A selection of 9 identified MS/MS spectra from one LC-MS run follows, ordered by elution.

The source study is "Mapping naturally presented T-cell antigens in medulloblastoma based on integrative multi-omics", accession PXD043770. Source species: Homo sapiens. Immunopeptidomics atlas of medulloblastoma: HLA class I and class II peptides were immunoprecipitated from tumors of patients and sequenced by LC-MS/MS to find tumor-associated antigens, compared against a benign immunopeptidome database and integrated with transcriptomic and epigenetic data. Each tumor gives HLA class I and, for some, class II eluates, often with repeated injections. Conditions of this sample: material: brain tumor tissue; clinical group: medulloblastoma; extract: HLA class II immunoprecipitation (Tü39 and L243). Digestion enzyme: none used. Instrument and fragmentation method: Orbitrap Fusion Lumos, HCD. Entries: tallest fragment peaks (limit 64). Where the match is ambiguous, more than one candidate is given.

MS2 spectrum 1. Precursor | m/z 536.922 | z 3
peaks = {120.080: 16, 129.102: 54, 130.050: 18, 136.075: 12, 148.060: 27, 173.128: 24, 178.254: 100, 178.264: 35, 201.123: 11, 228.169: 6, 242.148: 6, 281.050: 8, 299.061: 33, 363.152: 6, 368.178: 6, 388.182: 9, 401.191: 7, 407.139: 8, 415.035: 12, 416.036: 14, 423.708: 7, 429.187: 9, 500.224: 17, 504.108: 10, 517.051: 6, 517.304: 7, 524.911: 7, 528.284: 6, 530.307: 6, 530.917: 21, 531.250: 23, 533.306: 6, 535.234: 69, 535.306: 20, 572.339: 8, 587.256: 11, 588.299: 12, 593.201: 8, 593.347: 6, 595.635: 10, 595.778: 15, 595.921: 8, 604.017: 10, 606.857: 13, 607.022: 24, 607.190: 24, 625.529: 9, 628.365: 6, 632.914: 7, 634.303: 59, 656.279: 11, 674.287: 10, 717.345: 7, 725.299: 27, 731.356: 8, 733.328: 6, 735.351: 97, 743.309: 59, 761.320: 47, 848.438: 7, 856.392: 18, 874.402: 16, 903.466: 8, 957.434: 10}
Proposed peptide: GSFHASSSLTVKSGDE - very strong
Chemical formula: C67H105N19O27
Organism: Homo sapiens
Order not fixed by the main ion series: G1-H4, S13-D15
Peak annotations: imm F 120.08 | y1-H2O 130.05 | y1 148.06 | internal SL-CO 173.13 | internal SL 201.12 | internal VK 228.17 | y7++ 368.18 | internal KSGD 388.18 | a4 401.19 | y4 407.14 | b4 429.19 | b5 500.22 | prec-H2O+++ 530.92 | prec-NH3+++ 531.25 | y5 535.23 | b6 587.26 | y6 634.30 | b7-H2O 656.28 | b7 674.29 | y7-H2O 717.35 | b15++ 731.36 | a8 733.33 | y7 735.35 | b8-H2O 743.31 | b8 761.32 | y8 848.44 | b9-H2O 856.39 | b9 874.40 | b10-H2O 957.43

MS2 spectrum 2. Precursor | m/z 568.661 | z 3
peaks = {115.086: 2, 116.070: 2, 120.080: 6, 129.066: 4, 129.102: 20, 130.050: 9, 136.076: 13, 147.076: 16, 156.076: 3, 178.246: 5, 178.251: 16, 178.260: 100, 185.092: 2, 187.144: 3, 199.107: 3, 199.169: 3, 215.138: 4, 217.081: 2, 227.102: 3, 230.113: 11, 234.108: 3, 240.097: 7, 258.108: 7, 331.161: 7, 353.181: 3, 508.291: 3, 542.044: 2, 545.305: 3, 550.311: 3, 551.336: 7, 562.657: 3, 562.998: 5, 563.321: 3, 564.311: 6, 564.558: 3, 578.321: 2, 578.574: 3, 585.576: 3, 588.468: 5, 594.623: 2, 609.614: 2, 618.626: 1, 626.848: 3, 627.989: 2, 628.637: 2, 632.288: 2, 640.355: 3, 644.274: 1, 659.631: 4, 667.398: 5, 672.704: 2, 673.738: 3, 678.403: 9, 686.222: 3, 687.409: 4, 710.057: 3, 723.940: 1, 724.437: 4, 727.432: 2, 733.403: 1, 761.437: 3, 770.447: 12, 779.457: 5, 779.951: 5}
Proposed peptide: EQIYKLAKKGLTPSQ - strong
Chemical formula: C77H130N20O23
Organism: Homo sapiens
Order not fixed by the main ion series: E1-Q2, Y4-T12
Peak annotations: y1-H2O 129.07 | y1-NH3 130.05 | imm Y 136.08 | y1 147.08 | y2-NH3 217.08 | a2 230.11 | y2 234.11 | b2-H2O 240.10 | b2 258.11 | y3 331.16 | b3-H2O 353.18 | prec-H2O+++ 562.66 | y12++ 667.40 | b12-H2O++ 678.40 | b12++ 687.41 | y13++ 723.94 | b13-NH3++ 727.43 | b14-H2O++ 770.45 | b14++ 779.46

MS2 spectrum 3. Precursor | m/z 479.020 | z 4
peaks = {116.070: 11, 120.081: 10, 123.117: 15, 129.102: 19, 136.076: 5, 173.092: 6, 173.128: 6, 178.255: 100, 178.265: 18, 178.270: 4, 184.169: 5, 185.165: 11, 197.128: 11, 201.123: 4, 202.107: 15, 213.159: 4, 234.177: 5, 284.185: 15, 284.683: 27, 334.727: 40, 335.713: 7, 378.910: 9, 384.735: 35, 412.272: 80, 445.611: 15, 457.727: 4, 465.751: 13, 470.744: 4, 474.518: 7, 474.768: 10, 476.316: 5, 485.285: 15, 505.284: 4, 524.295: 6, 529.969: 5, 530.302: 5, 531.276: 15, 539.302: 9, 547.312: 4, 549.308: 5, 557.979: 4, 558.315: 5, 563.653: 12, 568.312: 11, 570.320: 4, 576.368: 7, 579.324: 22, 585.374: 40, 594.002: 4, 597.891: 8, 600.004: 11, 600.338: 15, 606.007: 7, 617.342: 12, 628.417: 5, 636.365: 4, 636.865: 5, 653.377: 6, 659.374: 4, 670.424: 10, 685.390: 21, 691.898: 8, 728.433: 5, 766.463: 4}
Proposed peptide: [-17.0265]-QLTGYRVRVTPKEKTGP - very strong
Chemical formula: C85H141N25O25
Organism: Homo sapiens
Order not fixed by the main ion series: Q1-L2, G4-T10, E13-K14
Peak annotations: y1 116.07 | imm Y 136.08 | y2 173.09 | a2 197.13 | prec-H2O++++ 474.52 | prec-NH3++++ 474.77 | y14+++ 529.97 | y14+++ iso1 530.30 | y5 531.28 | b14+++ 547.31 | y15+++ 563.65 | b10-H2O++ 570.32 | b10++ 579.32 | b16+++ 600.00 | b16+++ iso1 600.34 | y6 659.37 | b12++ 691.90

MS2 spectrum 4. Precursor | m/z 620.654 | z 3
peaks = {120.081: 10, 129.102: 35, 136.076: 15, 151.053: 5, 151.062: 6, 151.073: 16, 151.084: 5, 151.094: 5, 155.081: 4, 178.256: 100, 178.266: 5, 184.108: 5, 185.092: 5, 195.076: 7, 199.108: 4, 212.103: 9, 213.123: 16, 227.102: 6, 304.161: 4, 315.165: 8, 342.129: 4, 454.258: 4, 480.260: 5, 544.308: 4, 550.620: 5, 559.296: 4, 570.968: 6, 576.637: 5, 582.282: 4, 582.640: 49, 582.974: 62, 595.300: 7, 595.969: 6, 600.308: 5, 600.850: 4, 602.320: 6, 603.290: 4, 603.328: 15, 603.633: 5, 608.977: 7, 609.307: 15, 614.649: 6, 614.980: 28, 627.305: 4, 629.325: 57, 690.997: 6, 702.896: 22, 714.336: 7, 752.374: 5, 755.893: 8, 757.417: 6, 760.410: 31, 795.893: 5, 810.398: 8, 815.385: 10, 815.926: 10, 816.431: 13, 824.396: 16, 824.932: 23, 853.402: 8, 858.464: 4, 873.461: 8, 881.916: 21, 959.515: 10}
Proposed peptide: NPEDGFIKTTKPLDRE - very strong
Chemical formula: C81H130N22O28
Organism: Homo sapiens
Order not fixed by the main ion series: G5-F6, P12-D14, R15-E16
Peak annotations: imm F 120.08 | a2 184.11 | b2-NH3 195.08 | b2 212.10 | y2 304.16 | y5++ 315.17 | internal PED 342.13 | y8++ 480.26 | y9++ 544.31 | y15+++ 582.64 | y15+++ iso1 582.97 | y10++ 600.85 | prec-H2O+++ 614.65 | prec-NH3+++ 614.98 | y5 629.33 | y12++ 702.90 | y6 757.42 | y13++ 760.41 | y14-H2O++ 815.93 | y14-H2O++ iso1 816.43 | y14++ 824.93 | y7 858.46 | y15++ 873.46 | y8 959.52

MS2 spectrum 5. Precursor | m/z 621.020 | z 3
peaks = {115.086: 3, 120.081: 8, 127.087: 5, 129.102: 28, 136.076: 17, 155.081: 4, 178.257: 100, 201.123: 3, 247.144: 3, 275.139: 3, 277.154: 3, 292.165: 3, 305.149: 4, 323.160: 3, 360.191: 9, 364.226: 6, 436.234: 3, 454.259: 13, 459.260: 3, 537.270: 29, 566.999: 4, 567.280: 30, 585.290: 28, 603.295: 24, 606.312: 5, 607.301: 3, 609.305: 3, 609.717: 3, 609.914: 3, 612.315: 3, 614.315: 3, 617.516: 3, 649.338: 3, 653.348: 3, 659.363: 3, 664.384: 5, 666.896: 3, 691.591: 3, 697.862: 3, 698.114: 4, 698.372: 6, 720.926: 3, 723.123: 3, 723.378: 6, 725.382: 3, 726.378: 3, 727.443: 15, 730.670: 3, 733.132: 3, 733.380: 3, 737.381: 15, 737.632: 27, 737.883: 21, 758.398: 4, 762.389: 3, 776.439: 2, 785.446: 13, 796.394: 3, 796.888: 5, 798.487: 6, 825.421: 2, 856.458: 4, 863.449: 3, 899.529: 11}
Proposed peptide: YKELLDTVTAPQKNLK - very strong
Chemical formula: C84H141N21O26
Organism: Homo sapiens
Order not fixed by the main ion series: Y1-K2, L5-T7, P11-K16
Peak annotations: y1-H2O 129.10 | imm Y 136.08 | b2-NH3 275.14 | b2 292.17 | y6++ 364.23 | y12++ 664.38 | y13++ 720.93 | y6 727.44 | y14-H2O++ 776.44 | y14++ 785.45 | y7 798.49 | b7 863.45 | y8 899.53

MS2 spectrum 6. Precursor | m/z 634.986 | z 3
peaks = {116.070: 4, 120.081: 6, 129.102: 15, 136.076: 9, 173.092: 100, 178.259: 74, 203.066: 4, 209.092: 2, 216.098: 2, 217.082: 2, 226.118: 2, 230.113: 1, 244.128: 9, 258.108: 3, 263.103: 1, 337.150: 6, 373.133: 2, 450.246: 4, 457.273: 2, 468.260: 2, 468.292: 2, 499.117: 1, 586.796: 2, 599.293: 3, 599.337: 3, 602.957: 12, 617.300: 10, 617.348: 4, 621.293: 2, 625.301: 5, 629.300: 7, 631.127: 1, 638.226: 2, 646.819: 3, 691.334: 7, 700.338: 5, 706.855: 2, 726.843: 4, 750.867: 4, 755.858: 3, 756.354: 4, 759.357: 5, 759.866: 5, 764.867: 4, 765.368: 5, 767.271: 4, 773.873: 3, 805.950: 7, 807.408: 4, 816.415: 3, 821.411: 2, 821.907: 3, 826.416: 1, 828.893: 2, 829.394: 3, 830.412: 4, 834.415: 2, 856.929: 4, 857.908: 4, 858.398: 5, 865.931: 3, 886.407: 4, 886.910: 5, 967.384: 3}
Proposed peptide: EPQEKKLSENTDFLAPG - strong
Chemical formula: C83H131N21O30
Organism: Homo sapiens
Order not fixed by the main ion series: E1-D12, P16-G17
Peak annotations: imm F 120.08 | y2 173.09 | b2-H2O 209.09 | internal NT 216.10 | internal SE 217.08 | y3-H2O 226.12 | internal QE-CO 230.11 | y3 244.13 | internal QE 258.11 | internal DF 263.10 | b3-H2O 337.15 | b12-H2O++ 691.33 | b12++ 700.34 | b13-H2O++ 764.87 | b13-NH3++ 765.37 | b13++ 773.87 | b14-H2O++ 821.41 | b14-NH3++ 821.91 | b14++ 830.41 | b15-H2O++ 856.93 | b15++ 865.93

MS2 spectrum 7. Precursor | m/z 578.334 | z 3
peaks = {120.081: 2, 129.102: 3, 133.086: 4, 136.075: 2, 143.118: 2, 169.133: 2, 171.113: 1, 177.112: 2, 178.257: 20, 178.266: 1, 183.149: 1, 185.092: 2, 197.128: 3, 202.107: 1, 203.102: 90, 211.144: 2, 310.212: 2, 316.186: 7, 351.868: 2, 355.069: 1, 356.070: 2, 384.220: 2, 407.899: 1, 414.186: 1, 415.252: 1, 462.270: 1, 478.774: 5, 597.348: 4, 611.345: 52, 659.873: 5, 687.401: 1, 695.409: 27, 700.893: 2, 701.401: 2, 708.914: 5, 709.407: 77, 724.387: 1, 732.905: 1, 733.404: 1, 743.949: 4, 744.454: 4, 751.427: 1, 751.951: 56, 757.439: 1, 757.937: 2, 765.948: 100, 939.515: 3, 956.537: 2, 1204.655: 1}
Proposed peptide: RQSPRAFIPPAPVLPS - strong
Chemical formula: C80H129N23O20
Organism: Homo sapiens
Order not fixed by the main ion series: R1-I8, P9-A11, P15-S16
Peak annotations: imm F 120.08 | internal PV-CO 169.13 | internal IP-CO 183.15 | y2-H2O 185.09 | internal PV 197.13 | y2 203.10 | internal IP 211.14 | internal PVL 310.21 | y3 316.19 | y4 415.25 | internal PPAPV 462.27 | b8++ 478.77 | b11++ 611.35 | b12++ 659.87 | b13-NH3++ 700.89 | b13-NH3++ iso1 701.40 | b13++ 709.41 | b14-NH3++ 757.44 | b14-NH3++ iso1 757.94 | b14++ 765.95 | b8-NH3 939.52 | b8 956.54 | b11-NH3 1204.66

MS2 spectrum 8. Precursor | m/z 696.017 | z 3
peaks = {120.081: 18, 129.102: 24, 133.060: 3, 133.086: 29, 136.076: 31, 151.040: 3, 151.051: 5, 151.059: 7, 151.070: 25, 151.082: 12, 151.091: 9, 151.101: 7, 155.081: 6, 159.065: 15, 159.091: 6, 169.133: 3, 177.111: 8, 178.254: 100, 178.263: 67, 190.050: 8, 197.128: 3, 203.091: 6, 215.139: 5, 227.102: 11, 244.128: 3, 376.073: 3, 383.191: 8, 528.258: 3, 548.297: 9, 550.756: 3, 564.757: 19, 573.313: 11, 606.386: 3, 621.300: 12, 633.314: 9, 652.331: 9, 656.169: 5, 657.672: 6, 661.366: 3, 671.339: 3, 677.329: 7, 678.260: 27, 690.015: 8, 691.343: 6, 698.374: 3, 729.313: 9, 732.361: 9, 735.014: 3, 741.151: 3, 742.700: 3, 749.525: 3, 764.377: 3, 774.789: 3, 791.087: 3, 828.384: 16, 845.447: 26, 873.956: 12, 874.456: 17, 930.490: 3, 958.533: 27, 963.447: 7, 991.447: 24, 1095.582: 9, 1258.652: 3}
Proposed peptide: DREEQAVYHLLVRATDGGG - strong
Chemical formula: C88H140N28O31
Organism: Homo sapiens
Order not fixed by the main ion series: R2-A6, V12-G17
Peak annotations: y2 133.06 | imm Y 136.08 | y11++ 548.30 | b9++ 564.76 | b10++ 621.30 | y18+++ 657.67 | prec-H2O+++ 690.02 | b6 729.31 | y8 732.36 | b7 828.38 | y9 845.45 | y10 958.53 | a8 963.45 | b8 991.45 | y11 1095.58 | y12 1258.65

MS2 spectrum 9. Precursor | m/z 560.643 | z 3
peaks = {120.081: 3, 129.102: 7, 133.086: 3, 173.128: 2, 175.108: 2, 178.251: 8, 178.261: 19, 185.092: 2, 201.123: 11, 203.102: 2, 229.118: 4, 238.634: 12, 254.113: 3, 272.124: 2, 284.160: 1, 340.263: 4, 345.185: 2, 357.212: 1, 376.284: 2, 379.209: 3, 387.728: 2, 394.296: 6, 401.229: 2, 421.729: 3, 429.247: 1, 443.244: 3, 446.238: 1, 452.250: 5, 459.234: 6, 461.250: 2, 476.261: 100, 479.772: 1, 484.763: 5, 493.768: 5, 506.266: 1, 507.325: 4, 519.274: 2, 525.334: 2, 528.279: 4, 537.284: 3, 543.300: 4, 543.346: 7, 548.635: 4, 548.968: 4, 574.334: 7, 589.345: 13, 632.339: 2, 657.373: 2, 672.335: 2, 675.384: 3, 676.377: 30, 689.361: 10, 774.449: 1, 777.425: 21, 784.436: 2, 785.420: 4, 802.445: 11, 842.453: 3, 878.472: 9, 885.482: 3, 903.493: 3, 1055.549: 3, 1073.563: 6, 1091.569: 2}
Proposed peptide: DLKQFGLTTSIPFRG - very strong
Chemical formula: C77H122N20O22
Organism: Homo sapiens
Order not fixed by the main ion series: D1-L2, Q4-F5, F13-G15
Peak annotations: imm F 120.08 | internal TT-CO 175.11 | internal TT-H2O 185.09 | a2 201.12 | internal TT 203.10 | b2 229.12 | y4++ 238.63 | b6++ 345.19 | b3 357.21 | y3 379.21 | internal PFR 401.23 | b8-H2O++ 443.24 | internal QFGL 446.24 | b8++ 452.25 | y4-NH3 459.23 | internal KQFG 461.25 | y4 476.26 | b9-H2O++ 493.77 | b10-H2O++ 537.28 | y5 589.35 | b5 632.34 | b6-NH3 672.34 | y6 676.38 | b6 689.36 | a7 774.45 | y7 777.43 | b7-H2O 784.44 | b7-NH3 785.42 | b7 802.45 | y8 878.47 | b8-H2O 885.48 | b8 903.49 | b10-H2O 1073.56 | b10 1091.57